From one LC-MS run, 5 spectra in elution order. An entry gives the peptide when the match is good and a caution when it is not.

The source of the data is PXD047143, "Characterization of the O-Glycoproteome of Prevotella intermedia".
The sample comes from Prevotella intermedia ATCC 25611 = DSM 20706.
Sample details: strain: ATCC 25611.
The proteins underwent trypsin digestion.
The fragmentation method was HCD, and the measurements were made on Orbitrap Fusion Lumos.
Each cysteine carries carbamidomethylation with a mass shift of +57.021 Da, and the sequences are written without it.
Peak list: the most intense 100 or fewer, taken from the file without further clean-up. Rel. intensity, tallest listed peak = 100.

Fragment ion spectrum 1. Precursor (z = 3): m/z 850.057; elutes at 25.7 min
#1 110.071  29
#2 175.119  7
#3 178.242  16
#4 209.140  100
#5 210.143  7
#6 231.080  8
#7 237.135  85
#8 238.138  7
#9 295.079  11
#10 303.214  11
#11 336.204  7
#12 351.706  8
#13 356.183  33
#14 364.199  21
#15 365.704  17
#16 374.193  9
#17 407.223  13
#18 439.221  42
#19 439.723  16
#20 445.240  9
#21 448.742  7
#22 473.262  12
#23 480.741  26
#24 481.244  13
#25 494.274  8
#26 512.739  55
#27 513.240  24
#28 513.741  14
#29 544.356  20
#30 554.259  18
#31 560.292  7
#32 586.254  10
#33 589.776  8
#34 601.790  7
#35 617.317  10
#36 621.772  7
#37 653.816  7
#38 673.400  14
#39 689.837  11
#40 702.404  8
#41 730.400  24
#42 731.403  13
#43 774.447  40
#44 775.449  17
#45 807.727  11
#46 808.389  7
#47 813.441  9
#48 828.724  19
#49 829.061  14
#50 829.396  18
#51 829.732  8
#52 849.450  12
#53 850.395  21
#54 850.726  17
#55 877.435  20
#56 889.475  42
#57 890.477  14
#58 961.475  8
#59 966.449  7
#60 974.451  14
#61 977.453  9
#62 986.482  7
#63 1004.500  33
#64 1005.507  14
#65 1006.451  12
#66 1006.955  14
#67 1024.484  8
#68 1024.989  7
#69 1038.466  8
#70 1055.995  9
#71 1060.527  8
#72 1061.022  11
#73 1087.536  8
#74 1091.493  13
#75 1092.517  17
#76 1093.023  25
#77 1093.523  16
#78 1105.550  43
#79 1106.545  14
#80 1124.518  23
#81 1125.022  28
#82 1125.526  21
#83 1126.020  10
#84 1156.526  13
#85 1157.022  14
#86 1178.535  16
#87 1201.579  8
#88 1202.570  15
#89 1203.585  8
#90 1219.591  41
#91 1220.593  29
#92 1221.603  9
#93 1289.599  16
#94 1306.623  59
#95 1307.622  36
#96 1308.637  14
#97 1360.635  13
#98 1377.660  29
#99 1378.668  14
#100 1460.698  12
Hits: {"HVHVSGLMM(diox)M(ox)ASNTDDTEQIRK": "45%", "HVHVSGLM(diox)MM(ox)ASNTDDTEQIRK": "45%"}
The doubt is over which residue is modified.
Precursor neutral mass: 2547.149 Da
Peak labels for the first candidate:
* 110.071 = H immonium
* 209.140 = a2
* 210.143 = a2 isotope
* 237.135 = b2
* 238.138 = b2 isotope
* 295.079 = MM(diox) internal
* 303.214 = y2
* 336.204 = VHV internal
* 356.183 = b3-H2O
* 365.704 = b7 2+
* 374.193 = b3
* 445.240 = y7 2+
* 473.262 = b4
* 512.739 = b9 2+
* 513.240 = b9 2+ isotope
* 513.741 = b9 2+ 2nd isotope
* 544.356 = y4
* 560.292 = b5
* 586.254 = b10 2+
* 601.790 = y10-NH3 2+
* 617.317 = b6
* 621.772 = b11 2+
* 653.816 = y11 2+
* 673.400 = y5
* 702.404 = a7
* 730.400 = b7
* 731.403 = b7 isotope
* 774.447 = y6
* 775.449 = y6 isotope
* 828.724 = p-CH4SO 3+
* 829.061 = p-CH4SO 3+ isotope
* 829.396 = p-CH4SO 3+ 2nd isotope
* 829.732 = p-CH4SO 3+ 3rd isotope
* 889.475 = y7
* 890.477 = y7 isotope
* 986.482 = y8-H2O
* 1004.500 = y8
* 1005.507 = y8 isotope
* 1006.451 = b9-H2O
* 1038.466 = y18 2+
* 1087.536 = y9-H2O
* 1105.550 = y9
* 1106.545 = y9 isotope
* 1124.518 = y20-CH4SO 2+
* 1125.022 = y20-CH4SO 2+ isotope
* 1125.526 = y20-CH4SO 2+ 2nd isotope
* 1126.020 = y20-CH4SO 2+ 3rd isotope
* 1156.526 = y20 2+
* 1157.022 = y20 2+ isotope
* 1201.579 = y10-H2O
* 1202.570 = y10-NH3
* 1219.591 = y10
* 1220.593 = y10 isotope
* 1221.603 = y10 2nd isotope
* 1289.599 = y11-NH3
* 1306.623 = y11
* 1307.622 = y11 isotope
* 1308.637 = y11 2nd isotope
* 1360.635 = y12-NH3
* 1377.660 = y12
* 1378.668 = y12 isotope
* 1460.698 = y13-CH4SO

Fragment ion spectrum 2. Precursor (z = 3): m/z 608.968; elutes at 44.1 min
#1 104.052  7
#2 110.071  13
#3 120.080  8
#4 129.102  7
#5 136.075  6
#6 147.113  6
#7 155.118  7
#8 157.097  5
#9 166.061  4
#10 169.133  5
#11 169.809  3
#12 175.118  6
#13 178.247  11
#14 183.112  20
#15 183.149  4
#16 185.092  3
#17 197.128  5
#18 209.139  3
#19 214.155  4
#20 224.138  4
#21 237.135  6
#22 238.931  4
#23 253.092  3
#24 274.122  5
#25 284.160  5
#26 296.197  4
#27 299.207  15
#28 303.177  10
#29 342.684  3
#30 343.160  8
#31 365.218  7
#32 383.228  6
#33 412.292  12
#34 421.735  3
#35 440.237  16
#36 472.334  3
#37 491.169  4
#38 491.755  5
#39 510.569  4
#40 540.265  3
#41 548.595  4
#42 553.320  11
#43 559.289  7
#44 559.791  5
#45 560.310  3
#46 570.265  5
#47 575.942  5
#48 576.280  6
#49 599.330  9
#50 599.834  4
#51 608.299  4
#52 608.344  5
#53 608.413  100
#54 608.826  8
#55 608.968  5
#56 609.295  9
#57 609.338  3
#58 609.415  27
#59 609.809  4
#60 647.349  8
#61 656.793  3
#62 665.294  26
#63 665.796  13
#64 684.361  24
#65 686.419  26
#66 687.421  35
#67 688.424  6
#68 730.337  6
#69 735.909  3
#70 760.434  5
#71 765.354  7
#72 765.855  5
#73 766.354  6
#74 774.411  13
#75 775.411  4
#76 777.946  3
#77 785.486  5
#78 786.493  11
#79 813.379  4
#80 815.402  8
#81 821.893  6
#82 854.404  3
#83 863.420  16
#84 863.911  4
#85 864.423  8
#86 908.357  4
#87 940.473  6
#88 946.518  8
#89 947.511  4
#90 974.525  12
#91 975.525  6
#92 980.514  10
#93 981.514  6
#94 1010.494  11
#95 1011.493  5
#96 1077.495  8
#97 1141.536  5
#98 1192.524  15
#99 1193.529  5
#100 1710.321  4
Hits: {"(+26)-VGLSLHDDFMMLHQR": "80%"}
Precursor neutral mass: 1823.882 Da
Peak labels:
* 104.052 = M immonium
* 110.071 = H immonium
* 120.080 = F immonium
* 155.118 = a2
* 175.118 = y1
* 183.112 = b2
* 253.092 = HD internal
* 296.197 = b3
* 303.177 = y2
* 342.684 = y5 2+
* 365.218 = b4-H2O
* 383.228 = b4
* 440.237 = y3
* 510.569 = y12 3+
* 553.320 = y4
* 608.968 = p 3+
* 665.294 = y10 2+
* 665.796 = y10 2+ isotope
* 684.361 = y5
* 765.354 = y12 2+
* 765.855 = y12 2+ isotope
* 766.354 = y12 2+ 2nd isotope
* 813.379 = y13-NH3 2+
* 815.402 = y6
* 821.893 = y13 2+
* 863.420 = b8
* 864.423 = b8 isotope
* 1010.494 = b9
* 1011.493 = b9 isotope
* 1077.495 = y8
* 1141.536 = b10
* 1192.524 = y9
* 1193.529 = y9 isotope

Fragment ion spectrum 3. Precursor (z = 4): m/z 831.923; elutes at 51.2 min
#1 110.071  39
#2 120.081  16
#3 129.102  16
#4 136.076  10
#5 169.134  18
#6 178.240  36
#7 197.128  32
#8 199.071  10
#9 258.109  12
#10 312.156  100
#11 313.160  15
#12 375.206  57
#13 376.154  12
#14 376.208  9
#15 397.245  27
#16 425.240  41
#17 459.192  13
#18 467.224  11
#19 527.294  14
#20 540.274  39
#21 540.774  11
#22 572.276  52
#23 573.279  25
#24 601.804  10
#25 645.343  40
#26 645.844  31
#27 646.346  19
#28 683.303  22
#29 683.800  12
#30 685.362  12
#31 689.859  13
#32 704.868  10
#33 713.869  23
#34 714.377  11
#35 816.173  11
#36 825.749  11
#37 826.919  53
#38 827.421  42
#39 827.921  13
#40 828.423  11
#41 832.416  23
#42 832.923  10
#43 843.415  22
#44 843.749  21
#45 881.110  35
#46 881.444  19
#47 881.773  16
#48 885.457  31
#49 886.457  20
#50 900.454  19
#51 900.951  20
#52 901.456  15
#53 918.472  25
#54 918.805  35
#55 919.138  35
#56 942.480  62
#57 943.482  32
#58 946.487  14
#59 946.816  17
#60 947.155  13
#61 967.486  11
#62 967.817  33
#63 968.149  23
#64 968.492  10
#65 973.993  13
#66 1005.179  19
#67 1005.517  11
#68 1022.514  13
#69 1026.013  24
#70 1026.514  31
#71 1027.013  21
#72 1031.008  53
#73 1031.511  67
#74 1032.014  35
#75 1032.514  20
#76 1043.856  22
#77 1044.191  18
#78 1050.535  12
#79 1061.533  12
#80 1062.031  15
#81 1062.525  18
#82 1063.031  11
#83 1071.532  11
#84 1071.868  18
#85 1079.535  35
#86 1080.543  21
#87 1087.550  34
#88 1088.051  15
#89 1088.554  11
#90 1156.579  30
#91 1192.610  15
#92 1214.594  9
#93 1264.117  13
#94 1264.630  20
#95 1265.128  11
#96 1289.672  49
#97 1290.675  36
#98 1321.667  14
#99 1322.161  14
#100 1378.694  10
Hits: {"(+26)-IGDLM(ox)IITDHINFFPEHPLHGPNFPTGPR": "90%"}
Calculated monoisotopic mass: 3323.6550 Da; Explained intensity: 67%; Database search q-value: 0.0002; Precursor neutral mass: 3323.663 Da
Peak labels:
* 110.071 = H immonium
* 120.081 = F immonium
* 169.134 = a2
* 197.128 = b2
* 312.156 = b3
* 313.160 = b3 isotope
* 376.154 = DLM(ox) internal
* 397.245 = a4
* 425.240 = b4
* 467.224 = ITDH internal
* 527.294 = y5
* 540.274 = y10 2+
* 540.774 = y10 2+ isotope
* 572.276 = b5
* 573.279 = b5 isotope
* 645.343 = y12 2+
* 645.844 = y12 2+ isotope
* 646.346 = y12 2+ 2nd isotope
* 685.362 = b6
* 689.859 = b12 2+
* 704.868 = y13-H2O 2+
* 713.869 = y13 2+
* 714.377 = y13 2+ isotope
* 826.919 = y15 2+
* 827.421 = y15 2+ isotope
* 827.921 = y15 2+ 2nd isotope
* 828.423 = y15 2+ 3rd isotope
* 885.457 = y8
* 886.457 = y8 isotope
* 900.454 = y16 2+
* 900.951 = y16 2+ isotope
* 901.456 = y16 2+ 2nd isotope
* 918.472 = y24 3+
* 918.805 = y24 3+ isotope
* 919.138 = y24 3+ 2nd isotope
* 942.480 = y9
* 943.482 = y9 isotope
* 967.486 = y25 3+
* 967.817 = y25 3+ isotope
* 968.149 = y25 3+ 2nd isotope
* 968.492 = y25 3+ 3rd isotope
* 973.993 = y17 2+
* 1005.179 = y26 3+
* 1005.517 = y26 3+ isotope
* 1031.008 = y18 2+
* 1031.511 = y18 2+ isotope
* 1032.014 = y18 2+ 2nd isotope
* 1032.514 = y18 2+ 3rd isotope
* 1061.533 = y10-H2O
* 1079.535 = y10
* 1080.543 = y10 isotope
* 1087.550 = y19 2+
* 1088.051 = y19 2+ isotope
* 1088.554 = y19 2+ 2nd isotope
* 1264.117 = y22 2+
* 1289.672 = y12
* 1290.675 = y12 isotope
* 1378.694 = b12

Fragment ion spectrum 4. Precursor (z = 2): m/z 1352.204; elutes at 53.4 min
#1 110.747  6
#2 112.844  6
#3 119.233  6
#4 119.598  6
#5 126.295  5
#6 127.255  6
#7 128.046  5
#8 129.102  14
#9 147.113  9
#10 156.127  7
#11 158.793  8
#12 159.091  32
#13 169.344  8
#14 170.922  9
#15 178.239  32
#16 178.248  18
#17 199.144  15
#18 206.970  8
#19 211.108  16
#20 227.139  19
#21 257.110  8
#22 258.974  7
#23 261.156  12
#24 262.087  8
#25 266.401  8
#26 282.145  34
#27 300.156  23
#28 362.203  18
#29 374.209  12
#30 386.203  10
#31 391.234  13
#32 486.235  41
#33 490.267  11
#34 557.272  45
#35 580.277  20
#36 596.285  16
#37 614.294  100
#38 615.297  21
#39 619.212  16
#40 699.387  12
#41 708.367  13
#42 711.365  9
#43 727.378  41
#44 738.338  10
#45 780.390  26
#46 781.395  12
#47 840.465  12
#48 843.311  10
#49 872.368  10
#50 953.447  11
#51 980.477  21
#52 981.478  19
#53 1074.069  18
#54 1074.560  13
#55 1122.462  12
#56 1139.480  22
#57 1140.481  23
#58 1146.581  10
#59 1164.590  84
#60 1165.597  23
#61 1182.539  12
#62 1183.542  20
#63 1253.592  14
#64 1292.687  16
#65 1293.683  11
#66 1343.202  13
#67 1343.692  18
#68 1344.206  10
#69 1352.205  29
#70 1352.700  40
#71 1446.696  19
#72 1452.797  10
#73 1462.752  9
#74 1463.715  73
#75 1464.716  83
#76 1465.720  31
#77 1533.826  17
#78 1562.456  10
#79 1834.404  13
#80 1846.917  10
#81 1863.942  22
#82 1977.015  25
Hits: {"(ac)-VSAWAGIINSELQKPTSVSLSMTNK": "90%"}
Chemical formula: C118H195N31O39S; Calculated monoisotopic mass: 2702.3949 Da; Explained intensity: 53%; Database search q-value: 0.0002; Precursor neutral mass: 2702.393 Da
Peak labels:
* 129.102 = y1-H2O
* 147.113 = y1
* 159.091 = W immonium
* 211.108 = b2-H2O
* 261.156 = y2
* 282.145 = b3-H2O
* 300.156 = b3
* 362.203 = y3
* 486.235 = b4
* 557.272 = b5
* 580.277 = y5
* 596.285 = b6-H2O
* 614.294 = b6
* 615.297 = b6 isotope
* 699.387 = a7
* 727.378 = b7
* 780.390 = y7
* 781.395 = y7 isotope
* 840.465 = b8
* 1074.069 = y20 2+
* 1146.581 = y11-H2O
* 1164.590 = y11
* 1165.597 = y11 isotope
* 1292.687 = y12
* 1293.683 = y12 isotope
* 1343.202 = p-H2O 2+
* 1343.692 = p-H2O 2+ isotope
* 1352.205 = p 2+
* 1352.700 = p 2+ isotope
* 1533.826 = y14
* 1846.917 = y17-NH3
* 1863.942 = y17
* 1977.015 = y18

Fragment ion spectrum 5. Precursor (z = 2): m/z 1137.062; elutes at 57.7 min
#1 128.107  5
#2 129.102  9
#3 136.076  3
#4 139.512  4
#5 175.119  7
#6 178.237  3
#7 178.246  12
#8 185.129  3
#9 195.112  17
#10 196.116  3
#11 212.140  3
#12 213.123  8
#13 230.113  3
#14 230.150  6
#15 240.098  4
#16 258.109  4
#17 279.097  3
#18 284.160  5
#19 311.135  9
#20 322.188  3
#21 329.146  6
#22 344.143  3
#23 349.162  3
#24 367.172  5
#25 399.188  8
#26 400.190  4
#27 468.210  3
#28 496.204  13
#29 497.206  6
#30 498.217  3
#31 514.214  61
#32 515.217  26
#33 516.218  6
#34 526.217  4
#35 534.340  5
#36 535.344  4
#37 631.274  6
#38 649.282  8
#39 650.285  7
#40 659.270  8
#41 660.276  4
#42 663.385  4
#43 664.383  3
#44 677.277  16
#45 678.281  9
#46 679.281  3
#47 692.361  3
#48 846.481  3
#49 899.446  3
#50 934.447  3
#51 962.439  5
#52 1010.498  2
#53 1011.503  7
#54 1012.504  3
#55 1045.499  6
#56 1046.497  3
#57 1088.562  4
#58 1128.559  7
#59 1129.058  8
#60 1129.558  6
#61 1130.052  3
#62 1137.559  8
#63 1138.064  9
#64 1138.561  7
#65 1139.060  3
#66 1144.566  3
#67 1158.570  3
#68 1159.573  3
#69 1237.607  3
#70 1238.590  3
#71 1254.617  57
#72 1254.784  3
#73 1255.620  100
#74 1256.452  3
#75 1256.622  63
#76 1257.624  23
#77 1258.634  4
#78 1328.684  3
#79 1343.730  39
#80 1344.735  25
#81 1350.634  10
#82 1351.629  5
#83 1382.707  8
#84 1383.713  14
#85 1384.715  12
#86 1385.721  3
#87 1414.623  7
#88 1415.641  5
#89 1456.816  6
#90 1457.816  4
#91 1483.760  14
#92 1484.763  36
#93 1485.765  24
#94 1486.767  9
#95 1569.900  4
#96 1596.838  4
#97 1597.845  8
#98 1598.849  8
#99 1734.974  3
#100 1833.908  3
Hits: {"(ac)-IGADDYITKPFSMEELVFR": "90%"}
Chemical formula: C104H157N23O32S; Calculated monoisotopic mass: 2272.1086 Da; Explained intensity: 37%; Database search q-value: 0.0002; Precursor neutral mass: 2272.109 Da
Peak labels:
* 128.107 = a1
* 136.076 = Y immonium
* 175.119 = y1
* 185.129 = a2
* 195.112 = b2-H2O
* 196.116 = b2-H2O isotope
* 213.123 = b2
* 284.160 = b3
* 322.188 = y2
* 399.188 = b4
* 400.190 = b4 isotope
* 496.204 = b5-H2O
* 497.206 = b5-H2O isotope
* 514.214 = b5
* 515.217 = b5 isotope
* 516.218 = b5 2nd isotope
* 534.340 = y4
* 649.282 = a6
* 659.270 = b6-H2O
* 660.276 = b6-H2O isotope
* 663.385 = y5
* 664.383 = y5 isotope
* 677.277 = b6
* 678.281 = b6 isotope
* 679.281 = b6 2nd isotope
* 1010.498 = y8
* 1254.617 = y10
* 1382.707 = y11
* 1383.713 = y11 isotope
* 1384.715 = y11 2nd isotope
* 1385.721 = y11 3rd isotope
* 1483.760 = y12
* 1596.838 = y13